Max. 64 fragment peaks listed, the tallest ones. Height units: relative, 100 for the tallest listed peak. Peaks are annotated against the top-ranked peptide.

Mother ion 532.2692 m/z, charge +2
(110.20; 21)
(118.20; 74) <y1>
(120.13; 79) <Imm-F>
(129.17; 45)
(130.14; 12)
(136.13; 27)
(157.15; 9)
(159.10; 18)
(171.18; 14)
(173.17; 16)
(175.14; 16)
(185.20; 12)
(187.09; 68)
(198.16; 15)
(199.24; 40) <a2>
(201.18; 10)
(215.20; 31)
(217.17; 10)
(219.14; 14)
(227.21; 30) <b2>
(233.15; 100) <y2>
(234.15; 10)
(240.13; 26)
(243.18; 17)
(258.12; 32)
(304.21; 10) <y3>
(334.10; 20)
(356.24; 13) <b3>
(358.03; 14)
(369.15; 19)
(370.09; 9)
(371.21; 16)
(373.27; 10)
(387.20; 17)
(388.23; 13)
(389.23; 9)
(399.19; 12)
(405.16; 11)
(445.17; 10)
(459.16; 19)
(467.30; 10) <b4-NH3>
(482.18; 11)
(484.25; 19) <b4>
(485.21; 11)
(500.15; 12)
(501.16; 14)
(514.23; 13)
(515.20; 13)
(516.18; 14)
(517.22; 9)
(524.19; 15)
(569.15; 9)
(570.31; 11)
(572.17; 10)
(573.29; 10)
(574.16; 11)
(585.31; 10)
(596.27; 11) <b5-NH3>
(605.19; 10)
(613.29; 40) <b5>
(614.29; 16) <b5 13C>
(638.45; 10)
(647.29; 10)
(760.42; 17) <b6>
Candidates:
1) LLEQEFADV	99%
Molecular formula: C48H74N10O17
Precursor mass error: +0.5 ppm
Explained intensity: 36%
Organism: Homo sapiens
Measured neutral mass: 1062.524 Da
Cleavage: one end was not made by the enzyme

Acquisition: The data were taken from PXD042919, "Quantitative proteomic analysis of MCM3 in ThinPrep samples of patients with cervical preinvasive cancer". Taxon: Homo sapiens. Experimental condition: material: cervical cytology cells (ThinPrep liquid-based sample); method: Orbitrap Fusion Lumos, DDA. Peptides were generated by digestion with trypsin. MS2 resolution: low (0.5 m/z tolerance).